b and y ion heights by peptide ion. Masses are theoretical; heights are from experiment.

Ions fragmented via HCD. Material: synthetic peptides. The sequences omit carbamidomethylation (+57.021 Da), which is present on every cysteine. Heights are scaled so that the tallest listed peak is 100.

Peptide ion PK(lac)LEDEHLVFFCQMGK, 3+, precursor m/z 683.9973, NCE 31
147.113 57 y1
204.134 19 y2
298.176 41 b2
335.175 21 y3
385.670 26 y6++
411.260 22 b3
461.219 100 b7++
508.738 3 y8++
517.761 19 b8++
540.303 11 b4
567.295 20 b9++
640.830 4 b10++
655.330 29 b5
698.331 1 y11++
755.844 8 y12++
784.372 25 b6
921.431 12 b7
923.929 6 b14++
1016.469 1 y8
1034.515 3 b8
1280.652 2 b10

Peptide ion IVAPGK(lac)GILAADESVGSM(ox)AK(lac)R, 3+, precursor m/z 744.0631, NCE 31
175.119 52 y1
213.160 41 b2
284.197 26 b3
297.157 3 y4++
369.184 8 y6++
375.235 9 y2
381.250 3 b4
404.750 1 b8++
418.718 5 y7++
446.272 13 y3
461.292 7 b9++
462.234 4 y8++
496.811 6 b10++
526.756 1 y9++
589.843 7 b12++
593.308 10 y4
638.387 28 b6
680.340 19 y5
695.409 9 b7
697.880 1 b14++
737.361 100 y6
808.493 24 b8
836.429 31 y7
921.577 7 b9
923.461 20 y8
925.470 1 y17++
973.996 10 y18++
992.614 7 b10
1009.515 9 y19++
1052.504 10 y9
1059.049 2 y20++
1063.651 4 b11
1178.678 3 b12
1309.605 6 y12
1394.753 1 b14
1422.689 1 y13

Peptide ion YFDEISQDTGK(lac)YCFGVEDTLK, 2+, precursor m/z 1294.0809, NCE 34
147.113 23 y1
260.197 18 y2
311.139 65 b2
361.245 24 y3
426.166 100 b3
476.271 28 y4
555.209 42 b4
605.314 55 y5
704.383 12 y6
761.404 71 y7
908.472 40 y8
1488.704 11 y12

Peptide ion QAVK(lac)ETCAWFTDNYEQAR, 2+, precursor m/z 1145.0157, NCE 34
175.119 44 y1
200.103 42 b2
246.156 16 y2
299.171 63 b3
374.215 28 y3
499.287 12 b4
503.257 16 y4
628.330 9 b5
666.321 17 y5
780.363 86 y6
895.390 29 y7
996.438 59 y8
1143.506 100 y9
1146.525 9 b9
1329.586 75 y10
1400.623 59 y11

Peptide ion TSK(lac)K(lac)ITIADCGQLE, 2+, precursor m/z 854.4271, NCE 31
148.060 20 y1
261.145 100 y2
389.203 44 y3
446.225 3 y4
458.771 3 b7++
589.319 61 b4
702.403 23 b5
760.387 3 y12++
803.451 39 b6
803.903 4 y13++
916.535 12 b7
987.572 2 b8
1102.599 10 b9

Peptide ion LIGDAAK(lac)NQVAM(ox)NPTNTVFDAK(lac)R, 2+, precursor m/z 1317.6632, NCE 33
175.119 29 y1
227.175 6 b2
375.235 10 y2
399.224 7 b4
446.272 82 y3
470.261 6 b5
541.298 9 b6
561.299 23 y4
708.367 36 y5
741.414 10 b7
776.875 6 y13++
807.436 20 y6
855.457 10 b8
908.484 16 y7
983.516 16 b9
1022.527 22 y8
1082.584 11 b10
1123.574 17 y9
1153.621 5 b11
1220.627 100 y10
1334.670 14 y11

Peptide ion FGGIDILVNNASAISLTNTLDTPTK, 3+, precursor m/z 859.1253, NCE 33
147.113 16 y1
205.097 12 b2
248.160 9 y2
262.119 22 b3
345.213 65 y3
375.203 12 b4
446.261 49 y4
490.230 32 b5
561.288 28 y5
603.314 34 b6
674.372 27 y6
716.398 28 b7
775.420 28 y7
815.466 23 b8
889.463 51 y8
929.509 10 b9
990.510 99 y9
1043.552 11 b10
1103.594 37 y10
1114.589 15 b11
1190.626 100 y11
1201.621 7 b12
1272.658 10 b13
1303.710 25 y12
1374.747 15 y13
1385.742 4 b14
1461.780 20 y14

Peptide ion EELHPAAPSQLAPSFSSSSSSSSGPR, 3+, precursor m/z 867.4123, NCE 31
175.119 9 y1
252.132 1 y5++
259.092 3 b2
272.172 9 y2
329.193 7 y3
372.177 1 b3
382.680 1 y8++
416.225 7 y4
423.211 7 b8++
503.257 7 y5
509.235 16 b4
513.228 3 y11++
530.757 17 b10++
586.763 2 y12++
587.299 25 b11++
590.289 13 y6
622.817 3 b12++
630.279 1 y13++
671.344 4 b13++
677.321 27 y7
677.325 27 b6
678.805 58 y14++
714.323 19 y15++
748.362 49 b7
764.353 26 y8
788.394 1 b15++
831.910 1 b16++
834.895 1 y17++
851.385 34 y9
932.447 7 b9
938.417 31 y10
962.456 1 y20++
962.458 1 b19++
1025.449 35 y11
1046.501 3 y22++
1060.506 41 b10
1172.518 14 y12
1244.627 52 b12
1259.550 19 y13
1356.603 100 y14
1427.640 7 y15
1540.724 1 y16
1575.780 1 b15
1755.814 1 y18

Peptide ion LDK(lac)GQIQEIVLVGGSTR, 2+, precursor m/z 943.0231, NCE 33
175.119 20 y1
229.118 15 b2
276.167 5 y2
363.199 5 y3
420.220 10 y4
429.234 9 b3
477.242 100 y5
576.310 56 y6
689.394 49 y7
901.547 40 y9
1030.589 51 y10

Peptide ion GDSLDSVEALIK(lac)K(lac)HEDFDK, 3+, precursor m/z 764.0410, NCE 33
147.113 63 y1
173.056 46 b2
260.088 100 b3
262.140 51 y2
409.208 24 y3
524.235 35 y4
595.788 31 y8++
652.330 28 y9++
653.278 31 y5
708.872 33 y10++
744.391 30 y11++
790.337 78 y6
808.912 35 y12++
858.446 22 y13++
901.962 31 y14++
959.476 46 y15++
990.453 82 y7
1190.569 98 y8
1303.653 84 y9
1416.737 33 y10

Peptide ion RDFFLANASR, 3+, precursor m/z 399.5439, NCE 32
136.571 2 b2++
175.119 29 y1
224.119 3 y4++
259.638 1 y5++
262.151 14 y2
272.135 15 b2
283.640 1 b4++
333.188 50 y3
340.182 2 b5++
419.204 39 b3
447.231 79 y4
468.240 2 b8++
518.268 61 y5
566.272 100 b4
631.352 13 y6
679.356 46 b5
750.393 15 b6
778.421 1 y7
864.436 2 b7

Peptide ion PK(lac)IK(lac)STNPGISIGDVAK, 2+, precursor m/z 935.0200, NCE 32
147.113 18 y1
218.150 18 y2
298.176 100 b2
317.218 17 y3
411.260 44 b3
432.245 4 y4
489.267 25 y5
505.779 1 b8++
534.290 3 b9++
590.832 2 b10++
602.351 10 y6
611.376 33 b4
634.348 4 b11++
689.383 42 y7
698.408 6 b5
799.456 4 b6
802.467 5 y8
826.449 1 b15++
859.488 6 y9
861.967 1 b16++
913.499 17 b7
956.541 60 y10
1010.552 1 b8
1067.573 4 b9
1070.584 10 y11
1171.632 9 y12
1180.657 5 b10
1258.664 26 y13
1380.773 1 b12
1458.780 22 y14
1552.822 2 b14
1571.864 15 y15
1771.980 1 y16

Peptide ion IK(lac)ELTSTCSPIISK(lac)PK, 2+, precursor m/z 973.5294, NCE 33
147.113 6 y1
244.166 49 y2
314.207 89 b2
443.250 100 b3
444.282 24 y3
531.314 48 y4
556.334 12 b4
644.398 19 y5
657.382 6 b5
854.535 31 y7
941.567 17 y8

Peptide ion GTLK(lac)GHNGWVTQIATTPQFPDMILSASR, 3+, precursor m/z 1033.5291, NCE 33
159.076 1 b2
175.119 8 y1
262.151 3 y2
333.188 4 y3
420.220 8 y4
472.277 2 b4
495.258 2 y9++
512.254 1 b9++
533.304 7 y5
561.788 5 b10++
568.792 3 y10++
612.312 5 b11++
646.388 5 y6
666.357 5 b6
676.341 5 b12++
681.348 10 y12++
732.883 5 b13++
777.429 23 y7
780.400 5 b7
837.421 4 b8
892.456 5 y8
989.508 60 y9
1023.501 15 b9
1122.569 20 b10
1136.577 24 y10
1223.617 8 b11
1264.635 7 y11
1351.675 12 b12
1361.688 100 y12
1462.734 11 b27++
1462.736 11 y13
1464.759 10 b13
1535.797 6 b14
1563.784 13 y14
1634.821 10 y15
1636.844 6 b15
1737.892 2 b16